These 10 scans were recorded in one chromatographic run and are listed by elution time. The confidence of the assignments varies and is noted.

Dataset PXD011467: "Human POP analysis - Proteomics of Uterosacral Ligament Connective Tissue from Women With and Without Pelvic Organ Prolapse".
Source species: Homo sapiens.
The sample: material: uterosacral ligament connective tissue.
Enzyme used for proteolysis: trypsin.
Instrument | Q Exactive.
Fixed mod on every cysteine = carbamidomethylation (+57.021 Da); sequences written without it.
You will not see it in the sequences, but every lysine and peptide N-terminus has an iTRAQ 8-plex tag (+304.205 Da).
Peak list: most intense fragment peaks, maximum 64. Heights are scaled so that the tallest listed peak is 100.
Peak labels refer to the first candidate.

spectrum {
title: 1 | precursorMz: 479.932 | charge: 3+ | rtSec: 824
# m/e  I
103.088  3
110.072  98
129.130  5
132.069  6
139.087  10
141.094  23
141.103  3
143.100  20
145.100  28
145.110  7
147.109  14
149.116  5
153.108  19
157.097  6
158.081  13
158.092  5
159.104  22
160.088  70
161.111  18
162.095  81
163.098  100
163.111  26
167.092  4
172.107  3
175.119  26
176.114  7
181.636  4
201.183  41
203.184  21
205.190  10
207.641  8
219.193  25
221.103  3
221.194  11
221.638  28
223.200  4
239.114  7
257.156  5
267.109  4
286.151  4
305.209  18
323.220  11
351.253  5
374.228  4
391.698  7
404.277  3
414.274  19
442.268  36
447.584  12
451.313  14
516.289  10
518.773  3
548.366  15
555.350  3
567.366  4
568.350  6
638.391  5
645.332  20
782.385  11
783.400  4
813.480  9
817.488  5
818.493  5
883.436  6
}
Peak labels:
175.119,y1
516.289,y4
645.332,y5
782.385,y6
391.698,y6++
883.436,y7
442.268,b1
221.638,b1++
555.350,b2
518.773,b6++
158.092,y1-NH3
286.151,y2-NH3
638.391,b3-H2O
414.274,a1
110.072,imm H
305.209,tag ion
First choice: HLTHENVQR, firm
Mods: only the fixed ones
Explained intensity: 29%
Protein: Splicing factor 3A subunit 3 (SF3A3, Q12874)
Position in protein: 339-347
Order not shown by the fragments: V7-Q8

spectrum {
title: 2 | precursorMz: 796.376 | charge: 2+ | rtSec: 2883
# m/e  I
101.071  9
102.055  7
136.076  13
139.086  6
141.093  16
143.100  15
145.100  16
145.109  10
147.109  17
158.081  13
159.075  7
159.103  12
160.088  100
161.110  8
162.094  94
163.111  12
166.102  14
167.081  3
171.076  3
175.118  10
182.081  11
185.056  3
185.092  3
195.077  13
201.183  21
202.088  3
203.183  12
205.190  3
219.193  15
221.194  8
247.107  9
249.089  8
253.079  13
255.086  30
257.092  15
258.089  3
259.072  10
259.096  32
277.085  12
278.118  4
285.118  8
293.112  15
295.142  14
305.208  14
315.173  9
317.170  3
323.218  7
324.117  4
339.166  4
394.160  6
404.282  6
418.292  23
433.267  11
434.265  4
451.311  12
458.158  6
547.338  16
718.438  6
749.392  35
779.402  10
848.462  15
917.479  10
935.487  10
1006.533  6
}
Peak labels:
182.081,y1
458.158,y3
418.292,b1
547.338,b2
749.392,b4
848.462,b5
935.487,b6
1006.533,b7
293.112,y2-H2O
394.160,y3-CH4SO
917.479,b6-H2O
101.071,imm Q
102.055,imm E
136.076,imm Y
First choice: LESDVSAQM[Oxidation]EY, firm
Mods: oxidation on M9
Explained intensity: 21%
Protein: Fibrinogen beta chain (FGB, P02675)
Position in protein: 212-222
Order not shown by the fragments: S3-D4, M9-E10

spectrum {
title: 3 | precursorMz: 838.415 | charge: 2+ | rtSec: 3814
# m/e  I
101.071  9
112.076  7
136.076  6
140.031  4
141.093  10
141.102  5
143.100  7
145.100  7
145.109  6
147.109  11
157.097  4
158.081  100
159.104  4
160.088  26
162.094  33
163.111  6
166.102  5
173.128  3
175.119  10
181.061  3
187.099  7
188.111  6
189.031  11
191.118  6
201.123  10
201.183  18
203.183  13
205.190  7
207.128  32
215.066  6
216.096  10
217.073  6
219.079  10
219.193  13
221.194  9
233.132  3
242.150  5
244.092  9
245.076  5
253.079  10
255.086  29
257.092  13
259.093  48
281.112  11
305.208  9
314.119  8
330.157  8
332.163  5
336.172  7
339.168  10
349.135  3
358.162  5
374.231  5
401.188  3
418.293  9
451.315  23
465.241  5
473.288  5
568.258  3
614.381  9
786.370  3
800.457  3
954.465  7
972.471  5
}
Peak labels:
349.135,y3
465.241,b1
786.370,b4
972.471,b6
244.092,y2-H2O
245.076,y2-NH3
954.465,b6-H2O
101.071,imm Q
First choice: CFSSVSLQLSQD selected as M+1, tentative

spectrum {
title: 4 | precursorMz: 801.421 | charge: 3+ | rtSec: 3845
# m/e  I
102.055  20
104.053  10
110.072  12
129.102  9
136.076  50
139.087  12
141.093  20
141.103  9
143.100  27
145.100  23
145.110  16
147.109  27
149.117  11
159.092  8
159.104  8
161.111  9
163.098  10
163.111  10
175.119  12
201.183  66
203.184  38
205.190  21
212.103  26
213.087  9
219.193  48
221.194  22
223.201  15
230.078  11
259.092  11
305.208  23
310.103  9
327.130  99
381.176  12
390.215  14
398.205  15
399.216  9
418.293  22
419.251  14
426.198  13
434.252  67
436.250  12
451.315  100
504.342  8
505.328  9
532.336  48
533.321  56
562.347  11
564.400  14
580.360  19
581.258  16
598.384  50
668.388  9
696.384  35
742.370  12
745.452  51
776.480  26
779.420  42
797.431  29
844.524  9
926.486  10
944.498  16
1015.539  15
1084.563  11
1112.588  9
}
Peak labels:
451.315,y1
598.384,y2
745.452,y3
844.524,y4
434.252,b1
533.321,b2
696.384,b3
797.431,b4
944.498,b5
1015.539,b6
779.420,b4-H2O
926.486,b5-H2O
1084.563,b7-H2O
505.328,a2
668.388,a3
327.130,int(PND)
426.198,int(PNDV)
102.055,imm E
136.076,imm Y
First choice: EVYTFASEPNDVFFK selected as M+1, good
Mods: only the fixed ones
Explained intensity: 47%
Protein: Collagen alpha-3(VI) chain (COL6A3, P12111)
Position in protein: 2782-2796
Order not shown by the fragments: S7-D11

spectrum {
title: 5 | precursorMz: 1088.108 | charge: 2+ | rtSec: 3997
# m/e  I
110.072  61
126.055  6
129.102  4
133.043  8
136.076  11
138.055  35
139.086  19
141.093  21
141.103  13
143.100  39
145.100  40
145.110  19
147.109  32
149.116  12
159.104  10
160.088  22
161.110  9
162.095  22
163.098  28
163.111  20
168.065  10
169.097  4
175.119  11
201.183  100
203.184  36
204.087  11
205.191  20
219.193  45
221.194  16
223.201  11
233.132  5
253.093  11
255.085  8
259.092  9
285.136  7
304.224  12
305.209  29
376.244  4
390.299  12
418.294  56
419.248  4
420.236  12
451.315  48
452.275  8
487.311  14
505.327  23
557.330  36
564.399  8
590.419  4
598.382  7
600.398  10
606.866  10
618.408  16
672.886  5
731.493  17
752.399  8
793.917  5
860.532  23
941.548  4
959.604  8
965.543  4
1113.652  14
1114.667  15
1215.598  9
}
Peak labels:
451.315,y1
598.382,y2
1215.598,y9
418.294,b1
505.327,b2
618.408,b3
731.493,b4
860.532,b5
959.604,b6
487.311,b2-H2O
600.398,b3-H2O
390.299,a1
590.419,a3
133.043,imm C(cam)
305.209,tag ion
First choice: LSLLEVGCGTGANFK selected as M+1, firm
Mods: only the fixed ones
Explained intensity: 24%
Protein: Thiol S-methyltransferase TMT1A (TMT1A, Q9H8H3)
Position in protein: 72-86
Order not shown by the fragments: G7-N13

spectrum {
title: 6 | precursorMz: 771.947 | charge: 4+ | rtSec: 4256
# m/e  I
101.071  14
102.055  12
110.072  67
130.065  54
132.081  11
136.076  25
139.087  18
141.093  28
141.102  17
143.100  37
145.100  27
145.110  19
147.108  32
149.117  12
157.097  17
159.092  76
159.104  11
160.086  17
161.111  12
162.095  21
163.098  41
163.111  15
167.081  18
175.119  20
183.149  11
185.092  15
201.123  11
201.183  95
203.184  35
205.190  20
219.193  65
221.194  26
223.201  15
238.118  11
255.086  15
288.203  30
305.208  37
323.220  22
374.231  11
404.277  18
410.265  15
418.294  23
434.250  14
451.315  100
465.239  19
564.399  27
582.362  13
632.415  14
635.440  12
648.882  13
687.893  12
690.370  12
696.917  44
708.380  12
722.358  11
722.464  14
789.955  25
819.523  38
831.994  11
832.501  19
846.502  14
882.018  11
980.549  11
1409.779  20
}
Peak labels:
451.315,y1
564.399,y2
635.440,y3
722.464,y4
819.523,y5
410.265,y5++
434.250,b1
696.917,b7++
789.955,b8++
846.502,b9++
882.018,b10++
687.893,y11-H2O++
980.549,b13-H2O++
102.055,imm E
159.092,imm W
First choice: EAVKNLEWIAGGTWTPSALK selected as M+1, firm
Mods: only the fixed ones
Explained intensity: 27%
Protein: Collagen alpha-2(VI) chain (COL6A2, P12110)
Position in protein: 689-708
Order not shown by the fragments: A2-E7, G11-T15

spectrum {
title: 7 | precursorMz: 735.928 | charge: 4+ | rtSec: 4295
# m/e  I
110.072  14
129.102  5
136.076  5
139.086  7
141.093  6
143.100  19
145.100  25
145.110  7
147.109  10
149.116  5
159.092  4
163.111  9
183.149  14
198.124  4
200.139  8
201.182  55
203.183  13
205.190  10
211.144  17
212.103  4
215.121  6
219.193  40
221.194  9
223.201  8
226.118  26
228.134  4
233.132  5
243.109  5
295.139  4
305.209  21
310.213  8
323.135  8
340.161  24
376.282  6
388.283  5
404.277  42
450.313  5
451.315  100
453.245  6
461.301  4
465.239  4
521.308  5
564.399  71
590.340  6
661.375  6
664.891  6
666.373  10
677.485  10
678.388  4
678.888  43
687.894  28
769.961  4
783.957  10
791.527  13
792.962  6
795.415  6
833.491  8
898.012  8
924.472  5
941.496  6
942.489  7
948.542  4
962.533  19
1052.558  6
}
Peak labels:
451.315,y1
564.399,y2
677.485,y3
791.527,y4
678.888,y9++
783.957,y11++
404.277,b1
666.373,b3
795.415,b4
942.489,b5
687.894,b6++
792.962,b8++
924.472,b5-H2O
833.491,b9-H2O++
898.012,b10-H2O++
962.533,b11-H2O++
376.282,a1
183.149,int(PL-CO)
200.139,int(NL-CO)
211.144,int(PL)
228.134,int(NL)
310.213,int(PLV)
323.135,int(PQ[Ammonia-loss]N)
305.209,tag ion
First choice: VFDEFKPLVEEPQ[Ammonia-loss]NLIK, fair

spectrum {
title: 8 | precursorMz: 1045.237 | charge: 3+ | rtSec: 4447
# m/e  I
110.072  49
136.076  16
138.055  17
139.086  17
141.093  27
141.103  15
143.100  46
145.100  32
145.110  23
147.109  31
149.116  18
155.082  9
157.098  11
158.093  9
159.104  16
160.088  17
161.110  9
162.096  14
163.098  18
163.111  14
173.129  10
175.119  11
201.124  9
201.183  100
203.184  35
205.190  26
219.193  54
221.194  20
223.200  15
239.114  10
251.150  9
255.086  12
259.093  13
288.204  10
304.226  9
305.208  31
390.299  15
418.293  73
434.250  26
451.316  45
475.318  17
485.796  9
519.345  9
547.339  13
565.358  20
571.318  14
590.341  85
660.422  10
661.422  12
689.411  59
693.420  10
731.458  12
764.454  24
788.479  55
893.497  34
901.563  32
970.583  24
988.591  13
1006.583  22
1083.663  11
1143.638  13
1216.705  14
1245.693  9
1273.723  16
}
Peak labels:
451.316,y1
565.358,y2
693.420,y3
764.454,y4
893.497,y5
1006.583,y6
1143.638,y7
418.293,b1
475.318,b2
590.341,b3
689.411,b4
788.479,b5
901.563,b6
988.591,b7
1216.705,b9
1273.723,b10
970.583,b7-H2O
1083.663,b8-H2O
390.299,a1
173.129,int(LS-CO)
201.124,int(LS)
239.114,int(TH)
251.150,int(HL)
110.072,imm H
First choice: IGDVVLSIDGINAQGMTHLEAQNK selected as M+2, good
Mods: only the fixed ones
Explained intensity: 45%
Protein: PDZ and LIM domain protein 5 (PDLIM5, Q96HC4)
Position in protein: 46-69
Order not shown by the fragments: I8-D9, I11-T17

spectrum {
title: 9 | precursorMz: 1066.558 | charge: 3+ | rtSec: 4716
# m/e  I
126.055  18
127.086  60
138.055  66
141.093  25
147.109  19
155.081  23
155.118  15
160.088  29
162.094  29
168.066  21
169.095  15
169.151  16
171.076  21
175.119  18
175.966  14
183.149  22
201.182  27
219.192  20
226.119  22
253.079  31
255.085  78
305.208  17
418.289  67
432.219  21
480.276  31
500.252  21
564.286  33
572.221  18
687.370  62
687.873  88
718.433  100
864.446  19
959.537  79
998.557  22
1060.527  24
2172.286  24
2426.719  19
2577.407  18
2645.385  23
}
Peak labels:
718.433,y4
959.537,y7
480.276,y7++
687.370,y11++
2577.407,y26
564.286,b3
864.446,b7
226.119,int(GPA)
687.873,y11++ M+1
First choice: GSDGSVGPVGPAGPIGSAGPP[Oxidation]GFP[Oxidation]GAP[Oxidation]GPK, speculative

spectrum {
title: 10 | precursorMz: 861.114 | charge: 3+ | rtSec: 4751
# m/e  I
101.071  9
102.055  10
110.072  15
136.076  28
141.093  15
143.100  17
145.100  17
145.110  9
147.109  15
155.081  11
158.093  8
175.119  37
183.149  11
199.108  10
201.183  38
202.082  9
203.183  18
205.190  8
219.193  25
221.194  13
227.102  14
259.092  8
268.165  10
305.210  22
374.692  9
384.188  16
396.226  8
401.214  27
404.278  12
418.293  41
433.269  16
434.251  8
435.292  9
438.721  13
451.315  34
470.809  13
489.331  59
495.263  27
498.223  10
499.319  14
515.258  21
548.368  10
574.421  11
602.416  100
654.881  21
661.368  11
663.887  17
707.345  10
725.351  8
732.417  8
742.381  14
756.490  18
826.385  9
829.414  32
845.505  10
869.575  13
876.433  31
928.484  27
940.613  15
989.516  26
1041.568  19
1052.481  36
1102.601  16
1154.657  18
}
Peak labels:
175.119,y1
826.385,y7
1052.481,y9
434.251,b1
876.433,b5
989.516,b6
1102.601,b7
158.093,y1-NH3
101.071,imm Q
102.055,imm E
136.076,imm Y
305.210,tag ion
First choice: ENAEQLLIALEPEAASVYCR selected as M+1, good
Mods: only the fixed ones
Explained intensity: 20%
Protein: Heat shock 70 kDa protein 12B (HSPA12B, Q96MM6)
Position in protein: 232-251
Order not shown by the fragments: N2-Q5, I8-E11, P12-E13, A14-C19